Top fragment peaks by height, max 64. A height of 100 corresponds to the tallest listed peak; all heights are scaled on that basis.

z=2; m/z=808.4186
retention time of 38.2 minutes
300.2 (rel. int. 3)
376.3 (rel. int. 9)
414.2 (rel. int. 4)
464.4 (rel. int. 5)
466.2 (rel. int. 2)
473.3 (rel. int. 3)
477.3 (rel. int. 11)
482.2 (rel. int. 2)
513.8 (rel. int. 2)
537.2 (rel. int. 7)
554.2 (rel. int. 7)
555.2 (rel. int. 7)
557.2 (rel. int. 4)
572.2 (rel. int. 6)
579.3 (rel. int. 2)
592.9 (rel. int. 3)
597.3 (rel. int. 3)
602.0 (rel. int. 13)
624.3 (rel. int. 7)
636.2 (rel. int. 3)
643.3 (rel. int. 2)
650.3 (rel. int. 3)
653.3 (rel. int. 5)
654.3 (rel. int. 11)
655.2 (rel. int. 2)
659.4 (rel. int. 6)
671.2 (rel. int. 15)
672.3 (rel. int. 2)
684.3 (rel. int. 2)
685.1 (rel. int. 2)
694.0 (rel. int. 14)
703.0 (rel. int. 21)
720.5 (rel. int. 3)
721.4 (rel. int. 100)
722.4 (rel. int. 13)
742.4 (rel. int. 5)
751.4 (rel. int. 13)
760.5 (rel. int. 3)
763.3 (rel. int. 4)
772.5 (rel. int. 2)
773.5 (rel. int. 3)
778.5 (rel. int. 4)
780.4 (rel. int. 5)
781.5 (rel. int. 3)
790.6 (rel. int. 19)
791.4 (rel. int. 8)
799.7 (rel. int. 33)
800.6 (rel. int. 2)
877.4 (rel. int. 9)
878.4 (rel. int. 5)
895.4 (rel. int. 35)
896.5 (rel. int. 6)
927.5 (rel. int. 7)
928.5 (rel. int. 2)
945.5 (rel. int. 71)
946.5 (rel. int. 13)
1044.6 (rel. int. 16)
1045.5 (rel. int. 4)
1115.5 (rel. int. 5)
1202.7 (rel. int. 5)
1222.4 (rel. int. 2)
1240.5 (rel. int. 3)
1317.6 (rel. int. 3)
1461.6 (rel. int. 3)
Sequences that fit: {"NPSDSAVHSPFTK[+229.1629]": "99%"}
Formula: C68[13C]4H111N18[15N]O23
Theoretical neutral mass: 1614.8205 Da
Precursor mass error: +1.3 ppm
Matched intensity: 79%
Backbone bonds with an ion: 10 of 12
Organism: Homo sapiens
Measured neutral mass: 1614.823 Da
Residues whose order the peaks leave open: S5-A6, H8-S9
Peak assignments:
300.2 (rel. int. 3) [n/a]
376.3 (rel. int. 9) [y1]
414.2 (rel. int. 4) [b4]
464.4 (rel. int. 5) [n/a]
466.2 (rel. int. 2) [n/a]
473.3 (rel. int. 3) [n/a]
477.3 (rel. int. 11) [y2]
482.2 (rel. int. 2) [n/a]
513.8 (rel. int. 2) [n/a]
537.2 (rel. int. 7) [n/a]
554.2 (rel. int. 7) [b6-H2O]
555.2 (rel. int. 7) [n/a]
557.2 (rel. int. 4) [n/a]
572.2 (rel. int. 6) [b6]
579.3 (rel. int. 2) [n/a]
592.9 (rel. int. 3) [n/a]
597.3 (rel. int. 3) [n/a]
602.0 (rel. int. 13) [y9++]
624.3 (rel. int. 7) [y3]
636.2 (rel. int. 3) [n/a]
643.3 (rel. int. 2) [a7]
650.3 (rel. int. 3) [n/a]
653.3 (rel. int. 5) [b7-H2O]
654.3 (rel. int. 11) [b7-NH3]
655.2 (rel. int. 2) [b7-NH3 isotope]
659.4 (rel. int. 6) [y10++]
671.2 (rel. int. 15) [b7]
672.3 (rel. int. 2) [b7 isotope]
684.3 (rel. int. 2) [n/a]
685.1 (rel. int. 2) [n/a]
694.0 (rel. int. 14) [y11-H2O++]
703.0 (rel. int. 21) [y11++]
720.5 (rel. int. 3) [n/a]
721.4 (rel. int. 100) [y4]
722.4 (rel. int. 13) [y4 isotope]
742.4 (rel. int. 5) [n/a]
751.4 (rel. int. 13) [y12++]
760.5 (rel. int. 3) [n/a]
763.3 (rel. int. 4) [n/a]
772.5 (rel. int. 2) [n/a]
773.5 (rel. int. 3) [n/a]
778.5 (rel. int. 4) [n/a]
780.4 (rel. int. 5) [a8]
781.5 (rel. int. 3) [n/a]
790.6 (rel. int. 19) [n/a]
791.4 (rel. int. 8) [n/a]
799.7 (rel. int. 33) [precursor-H2O++]
800.6 (rel. int. 2) [n/a]
877.4 (rel. int. 9) [b9-H2O]
878.4 (rel. int. 5) [n/a]
895.4 (rel. int. 35) [b9]
896.5 (rel. int. 6) [b9 isotope]
927.5 (rel. int. 7) [y6-H2O]
928.5 (rel. int. 2) [n/a]
945.5 (rel. int. 71) [y6]
946.5 (rel. int. 13) [y6 isotope]
1044.6 (rel. int. 16) [y7]
1045.5 (rel. int. 4) [y7 isotope]
1115.5 (rel. int. 5) [n/a]
1202.7 (rel. int. 5) [y9]
1222.4 (rel. int. 2) [n/a]
1240.5 (rel. int. 3) [b12]
1317.6 (rel. int. 3) [y10]
1461.6 (rel. int. 3) [n/a]

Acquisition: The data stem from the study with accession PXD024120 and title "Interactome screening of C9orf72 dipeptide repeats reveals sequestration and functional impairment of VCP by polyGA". The sample is from Homo sapiens. The study maps the proximity interactomes of the five C9orf72 dipeptide repeat proteins (polyGA, polyGR, polyPR, polyPA, polyGP; 125 repeats) fused to BioID2 and overexpressed in HEK293T cells, compared with BioID2 alone. Biotinylated proteins were pulled down with streptavidin and quantified in triplicate by TMT multiplexing, and the polyGA–VCP interaction was followed up. Sample conditions: strain: HEK293T; material: cells; extract: streptavidin pull-down of biotinylated proteins; mixed conditions: BioID2 alone, BioID2-polyGP, -polyGA, -polyPA, -polyGR, -polyPR, pools. The protease here was trypsin. The mass spectrometer used was Orbitrap Fusion Lumos, with CID as the fragmentation method. Low-resolution MS/MS; allow 0.5 m/z on fragment masses.